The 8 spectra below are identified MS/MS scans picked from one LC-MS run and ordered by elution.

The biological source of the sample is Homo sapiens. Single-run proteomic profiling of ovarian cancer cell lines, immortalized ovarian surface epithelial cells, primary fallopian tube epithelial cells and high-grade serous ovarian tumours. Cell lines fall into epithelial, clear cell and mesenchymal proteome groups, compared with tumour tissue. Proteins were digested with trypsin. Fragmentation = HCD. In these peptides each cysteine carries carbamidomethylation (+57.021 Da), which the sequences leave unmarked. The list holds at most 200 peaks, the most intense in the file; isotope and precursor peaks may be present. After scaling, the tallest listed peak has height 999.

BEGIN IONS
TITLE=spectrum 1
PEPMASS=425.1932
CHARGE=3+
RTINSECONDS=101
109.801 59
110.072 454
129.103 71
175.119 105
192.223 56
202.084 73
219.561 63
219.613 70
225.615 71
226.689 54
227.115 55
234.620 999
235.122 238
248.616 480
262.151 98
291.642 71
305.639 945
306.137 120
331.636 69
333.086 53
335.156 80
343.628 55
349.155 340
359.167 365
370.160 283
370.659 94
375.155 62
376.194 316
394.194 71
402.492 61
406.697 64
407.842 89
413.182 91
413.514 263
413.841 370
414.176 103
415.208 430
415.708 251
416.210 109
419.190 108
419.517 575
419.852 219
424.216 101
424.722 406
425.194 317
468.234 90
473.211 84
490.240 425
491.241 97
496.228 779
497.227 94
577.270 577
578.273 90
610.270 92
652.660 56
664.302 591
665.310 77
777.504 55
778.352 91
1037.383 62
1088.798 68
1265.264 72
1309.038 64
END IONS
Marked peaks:
  110.072 imm(H)
  175.119 y1
  202.084 NS internal
  227.115 b2-NH3
  248.616 b4^2+
  262.151 y2
  305.639 b5^2+
  349.155 b6^2+
  359.167 b3
  376.194 y3
  419.190 parent-H2O^3+
  419.517 parent-NH3^3+
  419.852 parent-NH3^3+ M+1
  425.194 parent^3+
  468.234 a4
  473.211 y4-NH3
  490.240 y4
  491.241 y4 M+1
  496.228 b4
  497.227 b4 M+1
  577.270 y5
  578.273 y5 M+1
  610.270 b5
  664.302 y6
  665.310 y6 M+1
  778.352 y7
What it could be:
1. SRDHNSSNNSR (high, 99%)

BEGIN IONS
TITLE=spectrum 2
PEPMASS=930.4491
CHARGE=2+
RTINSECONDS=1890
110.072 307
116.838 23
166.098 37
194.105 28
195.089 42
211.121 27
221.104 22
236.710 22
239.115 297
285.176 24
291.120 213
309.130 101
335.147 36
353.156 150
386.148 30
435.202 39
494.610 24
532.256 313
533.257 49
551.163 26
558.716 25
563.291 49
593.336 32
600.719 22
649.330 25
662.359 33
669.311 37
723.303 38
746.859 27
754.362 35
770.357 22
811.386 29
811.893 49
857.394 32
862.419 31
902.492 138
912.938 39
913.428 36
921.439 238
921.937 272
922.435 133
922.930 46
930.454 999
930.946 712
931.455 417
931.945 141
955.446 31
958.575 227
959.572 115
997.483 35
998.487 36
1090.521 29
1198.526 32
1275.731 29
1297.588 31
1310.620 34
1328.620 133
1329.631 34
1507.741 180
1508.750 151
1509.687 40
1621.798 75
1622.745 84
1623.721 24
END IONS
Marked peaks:
  110.072 imm(H)
  211.121 a2
  221.104 b2-H2O
  239.115 b2
  335.147 b3-H2O
  353.156 b3
  386.148 PCQ internal
  435.202 y3
  532.256 y4
  533.257 y4 M+1
  563.291 b5
  662.359 b6
  669.311 y5
  754.362 y13^2+
  770.357 y6
  811.386 y14^2+
  811.893 y14^2+ M+1
  857.394 b15^2+
  921.439 parent-H2O^2+
  921.937 parent-H2O^2+ M+1
  922.435 parent-H2O^2+ M+2
  922.930 parent-H2O^2+ M+3
  955.446 y8
  1090.521 b10
  1198.526 y10
  1297.588 y11
  1310.620 b12-H2O
  1328.620 b12
  1329.631 b12 M+1
  1507.741 y13
  1508.750 y13 M+1
  1621.798 y14
What it could be:
1. HTNPIVENGQTHPCQK (high, 99%)

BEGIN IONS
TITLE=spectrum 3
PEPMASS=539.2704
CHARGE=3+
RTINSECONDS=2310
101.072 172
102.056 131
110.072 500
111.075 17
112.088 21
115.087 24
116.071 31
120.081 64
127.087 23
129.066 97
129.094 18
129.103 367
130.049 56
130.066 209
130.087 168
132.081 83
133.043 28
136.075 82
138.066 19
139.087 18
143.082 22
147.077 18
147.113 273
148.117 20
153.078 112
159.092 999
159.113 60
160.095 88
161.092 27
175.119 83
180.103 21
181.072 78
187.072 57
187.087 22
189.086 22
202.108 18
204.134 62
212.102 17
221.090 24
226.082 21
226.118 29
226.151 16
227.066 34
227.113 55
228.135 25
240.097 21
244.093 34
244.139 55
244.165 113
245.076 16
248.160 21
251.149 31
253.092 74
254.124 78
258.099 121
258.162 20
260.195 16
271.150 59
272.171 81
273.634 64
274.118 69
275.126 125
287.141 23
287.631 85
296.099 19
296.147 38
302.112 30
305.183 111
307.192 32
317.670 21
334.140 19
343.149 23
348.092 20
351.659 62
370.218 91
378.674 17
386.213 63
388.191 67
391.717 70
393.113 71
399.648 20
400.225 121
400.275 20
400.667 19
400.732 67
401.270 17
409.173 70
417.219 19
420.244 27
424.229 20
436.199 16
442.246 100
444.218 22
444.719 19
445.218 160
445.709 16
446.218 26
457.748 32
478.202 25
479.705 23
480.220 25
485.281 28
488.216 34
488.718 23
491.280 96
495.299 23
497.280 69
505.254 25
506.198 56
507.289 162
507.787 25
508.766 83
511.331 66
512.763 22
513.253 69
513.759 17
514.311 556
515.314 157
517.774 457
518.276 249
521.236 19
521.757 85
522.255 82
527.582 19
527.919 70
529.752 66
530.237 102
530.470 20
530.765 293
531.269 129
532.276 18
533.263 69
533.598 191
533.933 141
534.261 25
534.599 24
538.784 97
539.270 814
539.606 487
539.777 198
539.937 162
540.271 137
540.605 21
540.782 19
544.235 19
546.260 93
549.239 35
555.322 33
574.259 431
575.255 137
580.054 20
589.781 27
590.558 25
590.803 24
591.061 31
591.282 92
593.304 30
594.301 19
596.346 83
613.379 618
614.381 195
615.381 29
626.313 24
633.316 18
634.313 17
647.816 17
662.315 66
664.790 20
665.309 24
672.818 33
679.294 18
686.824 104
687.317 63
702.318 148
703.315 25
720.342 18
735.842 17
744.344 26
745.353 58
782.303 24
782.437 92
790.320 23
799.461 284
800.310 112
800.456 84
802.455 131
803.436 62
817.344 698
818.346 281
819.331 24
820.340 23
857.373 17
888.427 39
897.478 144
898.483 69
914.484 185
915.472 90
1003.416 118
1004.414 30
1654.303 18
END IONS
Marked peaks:
  101.072 imm(Q)
  102.056 imm(E)
  112.088 imm(R-NH3)
  129.103 y1-H2O
  130.087 y1-NH3
  147.113 y1
  148.117 y1 M+1
  159.092 imm(W)
  160.095 imm(W) M+1
  187.072 GE internal
  227.113 b2-NH3
  244.093 QD internal
  244.139 b2
  244.165 y2
  271.150 NR internal
  274.118 DW-CO internal
  287.631 b6^2+
  302.112 DW internal
  307.192 y5^2+
  343.149 b7-NH3^2+
  351.659 b7^2+
  370.218 VNR internal
  388.191 b4
  391.717 y6-NH3^2+
  400.225 y6^2+
  400.275 y3
  400.667 b8-NH3^2+
  409.173 b8^2+
  417.219 a5
  445.218 b5
  446.218 b5 M+1
  457.748 y7^2+
  497.280 y4-NH3
  512.763 y8-H2O^2+
  513.253 y8-NH3^2+
  513.759 y8-NH3^2+ M+1
  514.311 y4
  515.314 y4 M+1
  533.263 parent-H2O^3+
  533.598 parent-NH3^3+
  533.933 parent-NH3^3+ M+1
  539.270 parent^3+
  539.606 parent^3+ M+1
  539.937 parent^3+ M+2
  540.271 parent^3+ M+3
  546.260 a6
  574.259 b6
  596.346 y5-NH3
  613.379 y5
  614.381 y5 M+1
  615.381 y5 M+2
  686.824 b12^2+
  702.318 b7
  782.437 y6-NH3
  799.461 y6
  800.310 b8-NH3
  817.344 b8
  818.346 b8 M+1
  914.484 y7
  1003.416 b9
  1004.414 b9 M+1
What it could be:
1. SRGSGEQDWVNRPK (high, 99%)

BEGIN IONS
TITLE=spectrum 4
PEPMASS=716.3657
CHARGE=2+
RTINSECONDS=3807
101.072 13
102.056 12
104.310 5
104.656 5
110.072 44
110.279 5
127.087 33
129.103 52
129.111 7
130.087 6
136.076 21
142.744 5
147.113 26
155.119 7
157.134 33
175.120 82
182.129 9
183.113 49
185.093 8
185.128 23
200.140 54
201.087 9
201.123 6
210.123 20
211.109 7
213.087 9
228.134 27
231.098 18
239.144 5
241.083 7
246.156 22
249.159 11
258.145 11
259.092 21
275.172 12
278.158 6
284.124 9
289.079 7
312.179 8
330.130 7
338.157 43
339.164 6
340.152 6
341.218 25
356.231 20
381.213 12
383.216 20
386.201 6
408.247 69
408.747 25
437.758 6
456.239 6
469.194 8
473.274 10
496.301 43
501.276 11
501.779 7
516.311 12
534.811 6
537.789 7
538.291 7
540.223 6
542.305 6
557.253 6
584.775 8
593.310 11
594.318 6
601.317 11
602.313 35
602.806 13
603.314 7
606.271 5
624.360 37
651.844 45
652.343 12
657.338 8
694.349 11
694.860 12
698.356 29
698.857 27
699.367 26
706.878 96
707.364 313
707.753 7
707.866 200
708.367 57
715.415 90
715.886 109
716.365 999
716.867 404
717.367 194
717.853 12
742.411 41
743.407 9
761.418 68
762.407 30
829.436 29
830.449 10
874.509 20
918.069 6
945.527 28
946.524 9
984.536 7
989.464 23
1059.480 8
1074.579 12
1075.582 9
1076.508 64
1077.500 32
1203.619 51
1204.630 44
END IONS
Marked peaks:
  101.072 a1
  102.056 imm(E)
  110.072 imm(H)
  157.134 AL-CO internal
  175.120 y1
  185.128 AL internal
  200.140 a2
  201.087 EA internal
  210.123 b2-H2O
  211.109 b2-NH3
  228.134 b2
  231.098 EE-CO internal
  241.083 EE-H2O internal
  246.156 y2
  259.092 EE internal
  330.130 EEA internal
  340.152 b3-NH3
  381.213 y6^2+
  383.216 y3
  437.758 y7^2+
  469.194 b4-NH3
  473.274 y8^2+
  496.301 y4
  537.789 y9^2+
  538.291 y9^2+ M+1
  540.223 b5-NH3
  557.253 b5
  593.310 b10^2+
  602.313 y10^2+
  624.360 y5
  651.844 y11^2+
  652.343 y11^2+ M+1
  706.878 parent-H2O^2+
  707.364 parent-NH3^2+
  707.866 parent-NH3^2+ M+1
  708.367 parent-NH3^2+ M+2
  761.418 y6
  874.509 y7
  945.527 y8
  946.524 y8 M+1
  1074.579 y9
  1075.582 y9 M+1
  1203.619 y10
  1204.630 y10 M+1
What it could be:
1. QVEEALHQLHAR isolated at M+1 (fairly high, 90%)

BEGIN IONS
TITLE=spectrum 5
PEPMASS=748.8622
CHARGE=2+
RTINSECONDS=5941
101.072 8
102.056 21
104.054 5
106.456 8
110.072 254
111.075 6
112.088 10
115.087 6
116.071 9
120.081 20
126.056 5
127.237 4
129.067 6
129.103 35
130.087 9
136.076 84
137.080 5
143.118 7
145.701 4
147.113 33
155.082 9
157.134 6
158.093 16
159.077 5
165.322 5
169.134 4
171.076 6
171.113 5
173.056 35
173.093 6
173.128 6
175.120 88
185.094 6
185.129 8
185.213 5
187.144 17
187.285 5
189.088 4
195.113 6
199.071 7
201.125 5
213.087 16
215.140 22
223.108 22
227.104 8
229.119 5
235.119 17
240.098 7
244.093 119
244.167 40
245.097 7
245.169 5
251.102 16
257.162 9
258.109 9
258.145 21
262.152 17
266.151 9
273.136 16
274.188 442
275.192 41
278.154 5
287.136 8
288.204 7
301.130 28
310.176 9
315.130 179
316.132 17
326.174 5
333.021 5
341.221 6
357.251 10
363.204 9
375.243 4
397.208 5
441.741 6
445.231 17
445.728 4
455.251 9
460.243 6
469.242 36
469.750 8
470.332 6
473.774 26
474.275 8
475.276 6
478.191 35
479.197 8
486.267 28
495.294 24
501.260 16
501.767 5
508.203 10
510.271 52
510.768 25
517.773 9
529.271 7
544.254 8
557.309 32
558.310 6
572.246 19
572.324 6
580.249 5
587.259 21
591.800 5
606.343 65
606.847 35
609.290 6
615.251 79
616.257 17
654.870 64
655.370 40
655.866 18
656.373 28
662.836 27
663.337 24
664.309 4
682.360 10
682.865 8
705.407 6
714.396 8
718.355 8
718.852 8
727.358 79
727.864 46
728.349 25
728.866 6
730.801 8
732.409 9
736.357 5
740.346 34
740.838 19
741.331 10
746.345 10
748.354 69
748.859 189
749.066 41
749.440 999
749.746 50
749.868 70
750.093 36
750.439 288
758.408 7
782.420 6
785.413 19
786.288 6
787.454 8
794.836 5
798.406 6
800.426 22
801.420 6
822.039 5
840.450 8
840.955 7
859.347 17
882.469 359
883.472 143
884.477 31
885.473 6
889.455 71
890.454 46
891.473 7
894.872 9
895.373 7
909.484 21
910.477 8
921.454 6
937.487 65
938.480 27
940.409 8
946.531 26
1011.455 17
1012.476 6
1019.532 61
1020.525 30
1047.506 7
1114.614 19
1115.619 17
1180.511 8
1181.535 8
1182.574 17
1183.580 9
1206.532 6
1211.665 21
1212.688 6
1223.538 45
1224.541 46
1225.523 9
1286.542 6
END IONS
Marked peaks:
  102.056 imm(E)
  110.072 imm(H)
  111.075 imm(H) M+1
  112.088 imm(R-NH3)
  136.076 imm(Y)
  137.080 imm(Y) M+1
  143.118 VA-CO internal
  158.093 y1-NH3
  171.113 VA internal
  173.056 b1
  175.120 y1
  185.094 PD-CO internal
  201.125 EV-CO internal
  213.087 PD internal
  227.104 PE internal
  229.119 EV internal
  235.119 HP internal
  244.093 b2
  245.097 b2 M+1
  257.162 y2-NH3
  273.136 YH-CO internal
  274.188 y2
  275.192 y2 M+1
  287.136 a3
  301.130 YH internal
  315.130 b3
  316.132 b3 M+1
  326.174 PEV internal
  397.208 PEVA internal
  441.741 y8^2+
  469.242 y4-NH3
  478.191 b4
  479.197 b4 M+1
  486.267 y4
  501.260 y9-H2O^2+
  501.767 y9-H2O^2+ M+1
  510.271 y9^2+
  557.309 y5
  558.310 y5 M+1
  587.259 a5
  591.800 y10^2+
  609.290 PEVAPD internal
  615.251 b5
  616.257 b5 M+1
  662.836 y12^2+
  663.337 y12^2+ M+1
  740.346 parent-NH3^2+
  748.859 parent^2+
  785.413 y7
  882.469 y8
  883.472 y8 M+1
  884.477 y8 M+2
  940.409 b8
  1011.455 b9
  1019.532 y9
  1223.538 b11
  1224.541 b11 M+1
What it could be:
1. (+43.01)-EAAYHPEVAPDVR (high, 99%)

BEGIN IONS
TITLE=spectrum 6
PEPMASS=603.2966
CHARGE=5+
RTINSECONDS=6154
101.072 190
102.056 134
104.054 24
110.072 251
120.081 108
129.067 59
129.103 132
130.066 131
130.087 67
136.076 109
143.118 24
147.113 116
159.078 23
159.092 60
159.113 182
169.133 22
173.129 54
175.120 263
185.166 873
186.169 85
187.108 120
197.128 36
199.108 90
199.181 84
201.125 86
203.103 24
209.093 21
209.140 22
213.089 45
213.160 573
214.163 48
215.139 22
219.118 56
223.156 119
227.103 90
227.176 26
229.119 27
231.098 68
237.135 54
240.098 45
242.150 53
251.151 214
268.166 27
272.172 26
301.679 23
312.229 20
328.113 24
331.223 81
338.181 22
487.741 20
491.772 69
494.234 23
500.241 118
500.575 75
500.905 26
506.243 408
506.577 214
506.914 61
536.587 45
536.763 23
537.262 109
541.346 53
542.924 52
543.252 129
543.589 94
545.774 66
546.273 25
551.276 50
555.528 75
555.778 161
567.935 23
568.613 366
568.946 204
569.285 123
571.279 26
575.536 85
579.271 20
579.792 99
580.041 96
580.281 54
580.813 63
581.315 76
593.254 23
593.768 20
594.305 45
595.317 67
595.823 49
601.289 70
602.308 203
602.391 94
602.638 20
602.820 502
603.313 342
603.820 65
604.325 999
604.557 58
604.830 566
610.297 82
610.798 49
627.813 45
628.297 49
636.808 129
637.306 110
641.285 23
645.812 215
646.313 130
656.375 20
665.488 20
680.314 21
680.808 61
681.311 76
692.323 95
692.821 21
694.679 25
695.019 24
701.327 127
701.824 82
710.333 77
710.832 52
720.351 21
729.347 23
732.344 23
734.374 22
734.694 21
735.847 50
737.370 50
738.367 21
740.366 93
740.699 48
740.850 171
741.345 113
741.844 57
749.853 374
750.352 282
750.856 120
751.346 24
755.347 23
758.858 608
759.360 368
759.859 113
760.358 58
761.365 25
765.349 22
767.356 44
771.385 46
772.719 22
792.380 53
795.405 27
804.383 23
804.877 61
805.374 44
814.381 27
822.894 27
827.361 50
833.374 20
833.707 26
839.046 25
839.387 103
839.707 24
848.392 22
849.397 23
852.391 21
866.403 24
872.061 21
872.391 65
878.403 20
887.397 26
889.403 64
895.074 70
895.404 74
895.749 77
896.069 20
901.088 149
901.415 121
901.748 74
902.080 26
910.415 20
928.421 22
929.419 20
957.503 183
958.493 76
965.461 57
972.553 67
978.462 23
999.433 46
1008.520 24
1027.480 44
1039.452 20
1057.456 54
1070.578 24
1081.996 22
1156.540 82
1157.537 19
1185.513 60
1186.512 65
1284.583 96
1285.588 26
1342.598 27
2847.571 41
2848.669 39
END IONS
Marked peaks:
  101.072 imm(Q)
  102.056 imm(E)
  110.072 imm(H)
  159.092 imm(W)
  159.113 VS-CO internal
  175.120 y1
  185.166 a2
  186.169 a2 M+1
  187.108 VS internal
  199.108 PE-CO internal
  203.103 TE-CO internal
  209.093 PE-H2O internal
  213.089 TE-H2O internal
  213.160 b2
  214.163 b2 M+1
  227.103 PE internal
  231.098 TE internal
  301.679 y4^2+
  312.229 b3
  331.223 y2
  506.243 y13^3+
  506.577 y13^3+ M+1
  506.914 y13^3+ M+2
  536.763 y9-H2O^2+
  537.262 y9-NH3^2+
  545.774 y9^2+
  546.273 y9^2+ M+1
  601.289 y10-H2O^2+
  610.297 y10^2+
  610.798 y10^2+ M+1
  636.808 y11-H2O^2+
  637.306 y11-H2O^2+ M+1
  645.812 y11^2+
  646.313 y11^2+ M+1
  701.327 y12-H2O^2+
  701.824 y12-H2O^2+ M+1
  710.333 y12^2+
  710.832 y12^2+ M+1
  740.366 b13-NH3^2+
  749.853 y13-H2O^2+
  750.352 y13-H2O^2+ M+1
  750.856 y13-H2O^2+ M+2
  758.858 y13^2+
  759.360 y13^2+ M+1
  759.859 y13^2+ M+2
  760.358 y13^2+ M+3
  771.385 y6-NH3
  814.381 y14-NH3^2+
  822.894 y14^2+
  839.046 y21^3+
  872.061 y22^3+
  878.403 y15-H2O^2+
  887.397 y15^2+
  901.088 y23^3+
  901.415 y23^3+ M+1
  901.748 y23^3+ M+2
  902.080 y23^3+ M+3
  1342.598 y23-NH3^2+
What it could be:
1. VLVSVSEHTWTEQPEAESSQADRDRR (fairly high, 90%)

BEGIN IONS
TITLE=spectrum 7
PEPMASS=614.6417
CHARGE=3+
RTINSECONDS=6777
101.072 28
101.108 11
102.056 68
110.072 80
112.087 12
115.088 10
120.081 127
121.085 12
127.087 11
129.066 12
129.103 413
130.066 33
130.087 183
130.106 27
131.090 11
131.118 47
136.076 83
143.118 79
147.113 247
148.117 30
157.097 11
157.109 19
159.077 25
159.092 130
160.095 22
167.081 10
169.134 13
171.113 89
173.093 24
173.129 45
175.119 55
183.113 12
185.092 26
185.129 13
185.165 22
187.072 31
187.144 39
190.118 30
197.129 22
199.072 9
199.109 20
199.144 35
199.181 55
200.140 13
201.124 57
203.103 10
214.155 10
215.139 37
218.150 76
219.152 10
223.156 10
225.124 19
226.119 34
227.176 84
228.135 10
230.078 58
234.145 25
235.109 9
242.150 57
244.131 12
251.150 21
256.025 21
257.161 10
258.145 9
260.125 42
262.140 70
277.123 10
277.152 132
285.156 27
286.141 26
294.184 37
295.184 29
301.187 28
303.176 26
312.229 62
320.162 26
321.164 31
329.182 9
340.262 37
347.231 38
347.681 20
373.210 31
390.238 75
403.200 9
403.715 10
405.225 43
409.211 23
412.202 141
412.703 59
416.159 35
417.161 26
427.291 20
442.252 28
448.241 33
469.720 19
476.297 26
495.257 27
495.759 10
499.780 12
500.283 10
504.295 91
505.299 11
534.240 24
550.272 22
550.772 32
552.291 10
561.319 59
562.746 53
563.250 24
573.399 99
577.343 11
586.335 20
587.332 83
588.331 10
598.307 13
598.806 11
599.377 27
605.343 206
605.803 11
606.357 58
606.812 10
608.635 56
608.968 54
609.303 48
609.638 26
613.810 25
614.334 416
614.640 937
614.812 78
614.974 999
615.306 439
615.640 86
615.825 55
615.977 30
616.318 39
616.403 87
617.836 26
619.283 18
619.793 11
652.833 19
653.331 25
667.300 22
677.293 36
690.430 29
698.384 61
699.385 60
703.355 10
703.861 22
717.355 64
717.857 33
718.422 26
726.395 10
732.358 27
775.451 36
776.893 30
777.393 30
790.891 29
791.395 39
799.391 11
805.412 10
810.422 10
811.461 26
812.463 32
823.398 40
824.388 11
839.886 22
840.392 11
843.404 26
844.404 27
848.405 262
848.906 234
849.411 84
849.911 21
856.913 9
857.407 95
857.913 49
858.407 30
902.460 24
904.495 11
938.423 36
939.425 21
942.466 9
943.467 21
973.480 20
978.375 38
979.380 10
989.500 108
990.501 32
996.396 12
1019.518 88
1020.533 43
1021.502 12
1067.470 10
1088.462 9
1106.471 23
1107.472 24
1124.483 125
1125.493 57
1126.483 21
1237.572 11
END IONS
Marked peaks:
  101.108 imm(K)
  102.056 imm(E)
  112.087 imm(R-NH3)
  120.081 imm(F)
  121.085 imm(F) M+1
  129.103 y1-H2O
  130.087 y1-NH3
  130.106 y1-H2O M+1
  131.090 y1-NH3 M+1
  147.113 y1
  148.117 y1 M+1
  244.131 y2-H2O
  262.140 y2
  303.176 b5^2+
  347.681 y5^2+
  403.200 y6-H2O^2+
  405.225 b3
  409.211 y3
  412.202 y6^2+
  412.703 y6^2+ M+1
  469.720 y7^2+
  476.297 a4
  504.295 b4
  505.299 b4 M+1
  534.240 y8^2+
  562.746 y9^2+
  563.250 y9^2+ M+1
  577.343 a5
  587.332 b5-H2O
  588.331 b5-H2O M+1
  605.343 b5
  608.635 parent-H2O^3+
  608.968 parent-H2O^3+ M+1
  609.303 parent-H2O^3+ M+2
  609.638 parent-H2O^3+ M+3
  614.640 parent^3+
  614.974 parent^3+ M+1
  615.306 parent^3+ M+2
  615.640 parent^3+ M+3
  619.283 y10^2+
  652.833 b11^2+
  653.331 b11^2+ M+1
  690.430 a6
  717.355 b12^2+
  717.857 b12^2+ M+1
  718.422 b6
  775.451 b7
  790.891 b13^2+
  791.395 b13^2+ M+1
  823.398 y6
  839.886 b14-NH3^2+
  840.392 b14-NH3^2+ M+1
  843.404 y14^2+
  848.405 b14^2+
  848.906 b14^2+ M+1
  849.411 b14^2+ M+2
  849.911 b14^2+ M+3
  904.495 b8
  938.423 y7
  939.425 y7 M+1
  1019.518 b9
  1067.470 y8
  1106.471 y9-H2O
  1107.472 y9-NH3
  1124.483 y9
  1125.493 y9 M+1
  1237.572 y10
What it could be:
1. RFTVTIGEDEREFDK (high, 99%)

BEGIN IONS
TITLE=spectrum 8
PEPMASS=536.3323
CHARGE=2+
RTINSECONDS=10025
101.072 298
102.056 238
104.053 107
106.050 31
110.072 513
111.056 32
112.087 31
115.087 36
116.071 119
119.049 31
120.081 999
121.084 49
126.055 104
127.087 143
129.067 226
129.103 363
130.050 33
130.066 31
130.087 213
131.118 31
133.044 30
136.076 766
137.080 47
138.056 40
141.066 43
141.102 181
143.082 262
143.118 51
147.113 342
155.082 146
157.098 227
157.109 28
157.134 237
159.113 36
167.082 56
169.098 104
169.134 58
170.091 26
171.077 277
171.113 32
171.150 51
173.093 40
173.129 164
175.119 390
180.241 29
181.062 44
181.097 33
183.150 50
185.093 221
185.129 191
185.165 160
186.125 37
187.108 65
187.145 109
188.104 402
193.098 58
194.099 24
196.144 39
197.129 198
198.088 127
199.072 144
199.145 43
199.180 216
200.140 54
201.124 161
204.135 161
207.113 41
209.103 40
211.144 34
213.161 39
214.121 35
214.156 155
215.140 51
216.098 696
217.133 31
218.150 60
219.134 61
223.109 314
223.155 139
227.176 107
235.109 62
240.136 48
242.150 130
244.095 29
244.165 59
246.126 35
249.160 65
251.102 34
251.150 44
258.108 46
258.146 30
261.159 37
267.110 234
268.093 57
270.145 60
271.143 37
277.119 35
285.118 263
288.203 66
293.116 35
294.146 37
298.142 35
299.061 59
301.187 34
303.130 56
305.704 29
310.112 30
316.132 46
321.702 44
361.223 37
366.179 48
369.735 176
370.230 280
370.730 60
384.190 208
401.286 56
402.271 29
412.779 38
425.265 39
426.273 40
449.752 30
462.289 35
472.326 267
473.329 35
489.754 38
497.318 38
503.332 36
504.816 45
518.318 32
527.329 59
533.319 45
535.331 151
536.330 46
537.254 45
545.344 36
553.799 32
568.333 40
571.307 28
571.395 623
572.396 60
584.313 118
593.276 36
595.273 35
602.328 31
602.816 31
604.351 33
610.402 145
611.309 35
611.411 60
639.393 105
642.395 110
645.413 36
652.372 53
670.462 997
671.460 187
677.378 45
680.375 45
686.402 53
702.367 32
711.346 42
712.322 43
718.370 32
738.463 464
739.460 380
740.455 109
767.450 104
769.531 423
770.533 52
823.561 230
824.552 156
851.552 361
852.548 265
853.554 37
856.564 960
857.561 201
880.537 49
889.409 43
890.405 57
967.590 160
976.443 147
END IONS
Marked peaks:
  112.087 imm(R-NH3)
  157.109 y1-H2O
  175.119 y1
  188.104 a2
  198.088 b2-H2O
  199.072 b2-NH3
  216.098 b2
  285.118 b3-H2O
  288.203 y2
  303.130 b3
  384.190 b4-H2O
  401.286 y3
  472.326 y4
  473.329 y4 M+1
  527.329 parent-H2O^2+
  536.330 parent^2+
  571.395 y5
  572.396 y5 M+1
  670.462 y6
  671.460 y6 M+1
  769.531 y7
  770.533 y7 M+1
  856.564 y8
  857.561 y8 M+1
What it could be:
1. NTSVVVALLR (high, 99%)